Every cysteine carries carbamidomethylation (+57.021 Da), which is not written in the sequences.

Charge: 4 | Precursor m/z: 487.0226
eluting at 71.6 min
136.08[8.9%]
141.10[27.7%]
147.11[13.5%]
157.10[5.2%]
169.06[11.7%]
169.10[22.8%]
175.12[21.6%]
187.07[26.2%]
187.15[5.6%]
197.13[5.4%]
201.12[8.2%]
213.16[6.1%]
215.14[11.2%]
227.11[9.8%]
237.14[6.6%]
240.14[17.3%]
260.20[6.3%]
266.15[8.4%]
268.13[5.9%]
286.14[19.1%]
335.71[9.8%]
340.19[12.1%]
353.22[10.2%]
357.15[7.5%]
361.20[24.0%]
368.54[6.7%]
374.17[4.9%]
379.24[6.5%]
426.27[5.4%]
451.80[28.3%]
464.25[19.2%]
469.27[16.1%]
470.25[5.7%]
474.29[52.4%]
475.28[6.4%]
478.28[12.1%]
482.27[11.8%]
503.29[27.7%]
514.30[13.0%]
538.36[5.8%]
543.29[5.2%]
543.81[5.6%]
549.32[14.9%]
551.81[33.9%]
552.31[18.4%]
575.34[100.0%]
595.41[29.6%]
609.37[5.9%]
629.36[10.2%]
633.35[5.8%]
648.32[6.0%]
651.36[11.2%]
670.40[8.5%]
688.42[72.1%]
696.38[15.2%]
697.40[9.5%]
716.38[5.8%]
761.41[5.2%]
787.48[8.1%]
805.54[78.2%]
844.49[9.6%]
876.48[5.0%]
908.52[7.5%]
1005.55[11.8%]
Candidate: HVQLAFFPPGTVHPLER, probability 99%
PTMs: none
Molecular formula: C92H137N25O22
Mass error: +12.5 ppm
Intensity explained: 21%
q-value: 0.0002
Protein's organism: Homo sapiens
Precursor neutral mass: 1944.061 Da
Identified fragments:
136.08[8.9%] [unassigned]
141.10[27.7%] [unassigned]
147.11[13.5%] [unassigned]
157.10[5.2%] [unassigned]
169.06[11.7%] [unassigned]
169.10[22.8%] [unassigned]
175.12[21.6%] [y1+]
187.07[26.2%] [unassigned]
187.15[5.6%] [unassigned]
197.13[5.4%] [unassigned]
201.12[8.2%] [unassigned]
213.16[6.1%] [unassigned]
215.14[11.2%] [unassigned]
227.11[9.8%] [unassigned]
237.14[6.6%] [b2+]
240.14[17.3%] [unassigned]
260.20[6.3%] [unassigned]
266.15[8.4%] [b5-H2O++]
268.13[5.9%] [unassigned]
286.14[19.1%] [unassigned]
335.71[9.8%] [unassigned]
340.19[12.1%] [b6-NH3++]
353.22[10.2%] [unassigned]
357.15[7.5%] [unassigned]
361.20[24.0%] [unassigned]
368.54[6.7%] [unassigned]
374.17[4.9%] [unassigned]
379.24[6.5%] [unassigned]
426.27[5.4%] [unassigned]
451.80[28.3%] [unassigned]
464.25[19.2%] [unassigned]
469.27[16.1%] [unassigned]
470.25[5.7%] [unassigned]
474.29[52.4%] [unassigned]
475.28[6.4%] [unassigned]
478.28[12.1%] [b4+]
482.27[11.8%] [unassigned]
503.29[27.7%] [y9++]
514.30[13.0%] [y4+]
538.36[5.8%] [unassigned]
543.29[5.2%] [y10-NH3++]
543.81[5.6%] [unassigned]
549.32[14.9%] [b5+]
551.81[33.9%] [y10++]
552.31[18.4%] [unassigned]
575.34[100.0%] [unassigned]
595.41[29.6%] [unassigned]
609.37[5.9%] [unassigned]
629.36[10.2%] [unassigned]
633.35[5.8%] [y5-H2O+]
648.32[6.0%] [unassigned]
651.36[11.2%] [y5+]
670.40[8.5%] [unassigned]
688.42[72.1%] [unassigned]
696.38[15.2%] [b6+]
697.40[9.5%] [unassigned]
716.38[5.8%] [b13++]
761.41[5.2%] [unassigned]
787.48[8.1%] [unassigned]
805.54[78.2%] [unassigned]
844.49[9.6%] [unassigned]
876.48[5.0%] [unassigned]
908.52[7.5%] [y8+]
1005.55[11.8%] [y9+]

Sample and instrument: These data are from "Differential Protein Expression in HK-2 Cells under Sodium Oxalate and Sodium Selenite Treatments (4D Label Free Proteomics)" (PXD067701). The analysed material came from Homo sapiens. Sample conditions: strain: HK-2; material: cells. Cleaved with trypsin. Instrument: Q Exactive, HCD.